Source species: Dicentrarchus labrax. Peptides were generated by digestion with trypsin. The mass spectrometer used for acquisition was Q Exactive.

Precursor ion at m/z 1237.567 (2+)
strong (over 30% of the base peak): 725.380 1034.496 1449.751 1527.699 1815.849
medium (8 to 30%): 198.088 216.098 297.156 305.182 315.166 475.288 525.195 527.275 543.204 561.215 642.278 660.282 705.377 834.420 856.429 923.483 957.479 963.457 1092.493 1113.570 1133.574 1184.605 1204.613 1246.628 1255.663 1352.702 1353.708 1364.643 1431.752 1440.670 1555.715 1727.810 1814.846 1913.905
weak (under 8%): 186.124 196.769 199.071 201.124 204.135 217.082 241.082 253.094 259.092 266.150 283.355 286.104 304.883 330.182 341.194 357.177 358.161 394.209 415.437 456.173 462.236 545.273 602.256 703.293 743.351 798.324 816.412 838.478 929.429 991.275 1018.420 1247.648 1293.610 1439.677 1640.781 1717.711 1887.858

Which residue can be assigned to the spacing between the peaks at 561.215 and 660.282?
Between the peaks lies a gap of 99.067, matching valine (V), for which the residue mass is 99.068.

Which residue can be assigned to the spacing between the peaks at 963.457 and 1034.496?
Observed difference: 71.039. Matching residue: alanine (A). Residue mass: 71.037.

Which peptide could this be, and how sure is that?
1. SSEEGAVSSIYC(cam)AVAEETEGITGK, 99%

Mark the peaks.
y2-H2O (186.124); y2 (204.135); b3-H2O (286.104); y3 (305.182); GAVS internal (315.166); EGAV internal (357.177); y5 (475.288); b6-H2O (543.204); b6 (561.215); b7-H2O (642.278); b7 (660.282); y7 (705.377); y8-H2O (816.412); y8 (834.420); b10-H2O (929.429); y9 (963.457); y10 (1034.496); b11-H2O (1092.493); y11 (1133.574); y12 (1204.613); y13 (1364.643); y14 (1527.699); y15 (1640.781); y16 (1727.810); y17 (1814.846); y17 M+1 (1815.849); y18 (1913.905)

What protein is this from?
Zgc:64106 (zgc:64106, A0A8P4GEM3), residues 284 to 307 (not unique: other genes encoding it, 1).

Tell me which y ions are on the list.
y2, y3, y5, y7, y8, y9, y10, y11, y12, y13, y14, y15, y16, y17 and y18.

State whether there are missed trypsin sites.
No site was missed.